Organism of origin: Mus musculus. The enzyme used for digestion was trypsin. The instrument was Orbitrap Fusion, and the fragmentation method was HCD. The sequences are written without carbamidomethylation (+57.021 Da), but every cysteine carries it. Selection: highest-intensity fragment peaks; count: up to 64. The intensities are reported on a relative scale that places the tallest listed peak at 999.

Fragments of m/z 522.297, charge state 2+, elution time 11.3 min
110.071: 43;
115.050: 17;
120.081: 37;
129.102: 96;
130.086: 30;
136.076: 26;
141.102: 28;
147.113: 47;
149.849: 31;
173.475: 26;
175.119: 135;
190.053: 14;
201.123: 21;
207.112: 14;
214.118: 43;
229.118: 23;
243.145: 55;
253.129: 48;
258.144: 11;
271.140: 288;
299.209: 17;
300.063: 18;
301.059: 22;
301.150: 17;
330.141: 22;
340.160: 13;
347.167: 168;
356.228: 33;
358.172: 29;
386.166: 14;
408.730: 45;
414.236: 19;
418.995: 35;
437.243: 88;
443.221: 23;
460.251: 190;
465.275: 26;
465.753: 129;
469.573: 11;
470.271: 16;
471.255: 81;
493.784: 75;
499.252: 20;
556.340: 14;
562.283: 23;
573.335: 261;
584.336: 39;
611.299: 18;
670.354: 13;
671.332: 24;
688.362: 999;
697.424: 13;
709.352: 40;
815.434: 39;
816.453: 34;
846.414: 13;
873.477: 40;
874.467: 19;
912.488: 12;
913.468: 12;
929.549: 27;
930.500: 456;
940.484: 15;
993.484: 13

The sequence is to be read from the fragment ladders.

The precursor is at m/z 522.297, its charge is 2+, and its neutral mass is 1042.579 Da.

y ladder (C-terminus first), start = water + proton (19.018):
y1 175.119: +156.101 = R
y3 347.167: +172.048 = a gap (could be D + G, in either order)
y4 460.251: +113.084 = L/I
y5 573.335: +113.084 = L/I
y6 688.362: +115.027 = D
y ion 930.500: +242.138 = a gap (could be E + L/I, or K + N, in either order)
Difference between MH+ and the last y ion: 113.09 = L/I

b series (read from the N-terminus; start 1.007, a proton):
b ion 356.228: +355.221 = a gap of unknown composition
b ion 471.255: +115.027 = D
b ion 584.336: +113.081 = L/I
b ion 697.424: +113.088 = L/I
Beyond the last b ion, up to the whole peptide (MH+, less water): 328.15 = a gap of unknown composition

These steps get as far as L[gap 242.138]DLL[gap 172.048]R, leaving the gaps open. Mass does not tell L from I, so L stands for either.

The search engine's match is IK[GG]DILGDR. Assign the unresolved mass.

The gap of 242.138 is K[GG], calculated 242.138.
The gap of 172.048 is GD, calculated 172.048.
Calculated mass 1042.577 Da; observed 1042.579 Da.

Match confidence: 0.99
Assignments:
175.119 → y1
201.123 → internal DI-CO
229.118 → internal DI
330.141 → y3-NH3
347.167 → y3
356.228 → b2
358.172 → internal K[GG]D
443.221 → y4-NH3
460.251 → y4
465.753 → y7²⁺
471.255 → b3
556.340 → a4
573.335 → y5
584.336 → b4
670.354 → y6-H2O
671.332 → y6-NH3
688.362 → y6
697.424 → b5
912.488 → y7-H2O
913.468 → y7-NH3
930.500 → y7